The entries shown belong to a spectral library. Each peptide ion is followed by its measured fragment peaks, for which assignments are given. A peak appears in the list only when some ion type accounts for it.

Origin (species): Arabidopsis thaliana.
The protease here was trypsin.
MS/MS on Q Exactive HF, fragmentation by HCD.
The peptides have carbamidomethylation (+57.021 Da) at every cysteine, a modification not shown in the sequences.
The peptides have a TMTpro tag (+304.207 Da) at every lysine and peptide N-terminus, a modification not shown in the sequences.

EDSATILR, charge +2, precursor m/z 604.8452
102.056	28	imm E
158.093	16	y1-NH3
175.119	84	y1
305.214	53	whole tag
434.257	27	b1
549.285	100	b2
660.404	54	y6
808.401	20	b5
Estimated confidence: firm

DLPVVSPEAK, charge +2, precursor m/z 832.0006
169.134	5	PV-CO internal
197.129	5	PV internal
305.214	19	whole tag
383.228	4	PVVS internal
420.241	100	b1
451.320	39	y1
505.331	14	a2
522.357	21	y2
533.326	55	b2
630.380	12	b3
651.399	4	y3
701.453	13	a4
729.447	31	b4
748.452	60	y4
800.520	4	a5
828.515	24	b5
835.484	37	y5
897.536	6	b6-H2O
915.546	16	b6
934.553	14	y6
1130.673	16	y8
1243.755	4	y9
1244.761	4	y9 M+1
Estimated confidence: firm

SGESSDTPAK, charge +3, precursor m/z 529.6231
102.055	15	imm E
141.102	15	PA-CO internal
169.097	8	PA internal
187.072	10	GE internal
189.087	7	ES-CO internal
199.072	6	ES-H2O internal
217.082	6	ES internal
305.214	24	whole tag
310.208	33	y3²⁺
392.246	18	b1
449.268	17	b2
451.320	100	y1
522.358	62	y2
550.318	6	a3
578.311	43	b3
619.410	52	y3
647.330	10	b4-H2O
665.343	18	b4
734.361	9	b5-H2O
752.374	9	b5
867.401	40	b6
Estimated confidence: firm

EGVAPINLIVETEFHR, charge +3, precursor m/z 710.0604
110.072	8	imm H
120.081	12	imm F
158.092	6	y1-NH3
175.119	33	y1
183.149	16	PI-CO internal
200.139	6	IN-CO internal
211.144	9	PI internal
228.134	6	IN internal
305.214	10	whole tag
325.187	32	PIN internal
434.256	8	b1
459.246	8	y3
491.278	12	b2
562.351	10	a3
590.346	37	b3
661.383	100	b4
689.335	13	y5
818.377	16	y6
871.520	8	b6
917.446	33	y7
985.562	11	b7
1030.530	15	y8
1257.655	6	y10
Estimated confidence: firm